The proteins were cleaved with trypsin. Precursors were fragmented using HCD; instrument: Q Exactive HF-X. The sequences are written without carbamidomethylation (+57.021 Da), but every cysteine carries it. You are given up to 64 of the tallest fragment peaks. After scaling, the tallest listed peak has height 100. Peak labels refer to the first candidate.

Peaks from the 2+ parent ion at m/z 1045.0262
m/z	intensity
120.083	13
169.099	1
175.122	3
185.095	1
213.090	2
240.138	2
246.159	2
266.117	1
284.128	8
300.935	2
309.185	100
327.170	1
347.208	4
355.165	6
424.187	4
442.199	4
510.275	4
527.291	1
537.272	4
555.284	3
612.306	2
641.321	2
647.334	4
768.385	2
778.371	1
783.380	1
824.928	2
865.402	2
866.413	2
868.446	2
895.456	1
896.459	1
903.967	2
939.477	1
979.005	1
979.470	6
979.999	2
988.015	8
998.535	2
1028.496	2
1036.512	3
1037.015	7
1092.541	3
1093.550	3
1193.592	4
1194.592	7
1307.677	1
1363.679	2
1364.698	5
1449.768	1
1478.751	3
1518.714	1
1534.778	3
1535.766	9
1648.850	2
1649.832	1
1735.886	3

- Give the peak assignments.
  175.122 [y1]; 246.159 [y2]; 347.208 [y3]; 510.275 [y4]; 647.334 [y5]; 778.371 [y6]; 865.402 [y7]; 1092.541 [y9]; 1193.592 [y10]; 213.090 [b2]; 284.128 [b3]; 355.165 [b4]; 442.199 [b5]; 555.284 [b6]; 612.306 [b7]; 783.380 [b9]; 896.459 [b10]; 266.117 [b3-H2O]; 424.187 [b5-H2O]; 537.272 [b6-H2O]; 185.095 [a2]; 327.170 [a4]; 527.291 [a6]; 1036.512 [precursor-NH3^2]; 240.138 [int PAA]; 866.413 [y7 isotope]; 1037.015 [precursor-NH3^2 isotope]; 1093.550 [y9 isotope]

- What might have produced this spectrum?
  DPAASLGNGLTINSMHYTAR, 99%

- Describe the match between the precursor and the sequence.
  The calculated value is m/z 1045.0102, and the resulting error is +15.3 ppm.